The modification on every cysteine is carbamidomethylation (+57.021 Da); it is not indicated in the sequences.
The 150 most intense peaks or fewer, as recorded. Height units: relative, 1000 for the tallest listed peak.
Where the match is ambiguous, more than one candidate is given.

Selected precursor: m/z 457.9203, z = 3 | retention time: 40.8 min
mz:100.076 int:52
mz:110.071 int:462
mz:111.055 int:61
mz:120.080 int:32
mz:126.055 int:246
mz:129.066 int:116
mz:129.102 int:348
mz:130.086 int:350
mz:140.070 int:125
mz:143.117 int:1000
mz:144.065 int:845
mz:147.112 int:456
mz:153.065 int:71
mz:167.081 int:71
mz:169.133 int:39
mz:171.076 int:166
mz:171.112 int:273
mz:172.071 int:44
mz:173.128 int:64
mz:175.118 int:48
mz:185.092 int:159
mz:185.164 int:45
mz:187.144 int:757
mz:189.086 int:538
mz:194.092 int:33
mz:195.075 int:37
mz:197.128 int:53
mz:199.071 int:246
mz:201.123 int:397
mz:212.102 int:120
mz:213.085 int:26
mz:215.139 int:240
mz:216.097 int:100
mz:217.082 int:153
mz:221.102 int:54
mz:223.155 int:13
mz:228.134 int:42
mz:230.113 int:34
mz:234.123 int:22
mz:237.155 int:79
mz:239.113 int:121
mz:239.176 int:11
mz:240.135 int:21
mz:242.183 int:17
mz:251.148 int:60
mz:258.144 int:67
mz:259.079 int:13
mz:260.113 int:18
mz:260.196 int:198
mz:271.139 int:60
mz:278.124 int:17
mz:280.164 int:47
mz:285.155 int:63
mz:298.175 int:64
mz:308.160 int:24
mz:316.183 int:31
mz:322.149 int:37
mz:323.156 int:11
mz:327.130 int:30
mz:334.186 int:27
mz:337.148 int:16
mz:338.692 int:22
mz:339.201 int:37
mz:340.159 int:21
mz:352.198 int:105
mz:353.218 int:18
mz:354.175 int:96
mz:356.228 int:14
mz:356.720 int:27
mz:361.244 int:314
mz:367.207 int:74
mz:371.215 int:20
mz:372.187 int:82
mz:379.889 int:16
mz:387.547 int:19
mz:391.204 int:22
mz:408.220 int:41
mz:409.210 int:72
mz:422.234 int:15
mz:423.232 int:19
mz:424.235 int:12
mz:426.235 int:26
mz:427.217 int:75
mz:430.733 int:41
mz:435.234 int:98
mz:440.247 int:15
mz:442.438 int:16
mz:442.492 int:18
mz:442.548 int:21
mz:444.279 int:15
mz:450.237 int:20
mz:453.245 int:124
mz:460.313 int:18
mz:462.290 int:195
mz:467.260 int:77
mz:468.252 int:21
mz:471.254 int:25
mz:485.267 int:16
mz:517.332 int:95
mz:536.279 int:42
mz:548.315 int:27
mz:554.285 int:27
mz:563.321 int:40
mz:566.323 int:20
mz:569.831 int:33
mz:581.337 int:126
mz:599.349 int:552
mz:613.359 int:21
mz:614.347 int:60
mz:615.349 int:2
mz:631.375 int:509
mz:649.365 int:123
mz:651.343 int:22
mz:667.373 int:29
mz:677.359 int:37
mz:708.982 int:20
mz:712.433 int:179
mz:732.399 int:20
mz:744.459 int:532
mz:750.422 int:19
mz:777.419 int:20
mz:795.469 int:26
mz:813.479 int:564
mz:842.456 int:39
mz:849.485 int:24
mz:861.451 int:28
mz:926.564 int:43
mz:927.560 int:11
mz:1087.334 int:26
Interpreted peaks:
110.071  immonium H
129.102  y1-H2O
130.086  y1-NH3
147.112  y1
189.086  a2
199.071  b2-H2O
217.082  b2
242.183  y2-H2O
260.196  y2
298.175  internal-TLT-H2O
316.183  internal-TLT
322.149  internal-HTT-H2O
327.130  b3-H2O
334.186  internal-TIH-H2O
340.159  internal-HTT
352.198  internal-TIH
356.720  y6^2+
361.244  y3
444.279  y4-H2O
453.245  internal-TIHT
462.290  y4
581.337  y5-H2O
599.349  y5
712.433  y6
795.469  y7-H2O
813.479  y7
926.564  y8
927.560  y8 isotope
Match: DTQTLTIHTTLK
Est. probability: 0.99
Other candidates: none close
Modifications: none
Molecular formula: C59H102N16O21
Precursor mass error: -1.1 ppm
Share of listed intensity explained: 37%
Cleavages seen: 9 of 11
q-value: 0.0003
Residues the ladder does not order: D1-T2, Q3-T4
Looks chimeric with: AVINGVTIK/2 at m/z 457.79, with b2 171.112, y4 460.313, y5 517.332, y6 631.375, y7 744.459

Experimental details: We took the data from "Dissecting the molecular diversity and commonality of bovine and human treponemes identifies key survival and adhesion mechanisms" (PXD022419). Sample conditions: material: cell pellet. Cleaved with trypsin. Data were collected on Q Exactive.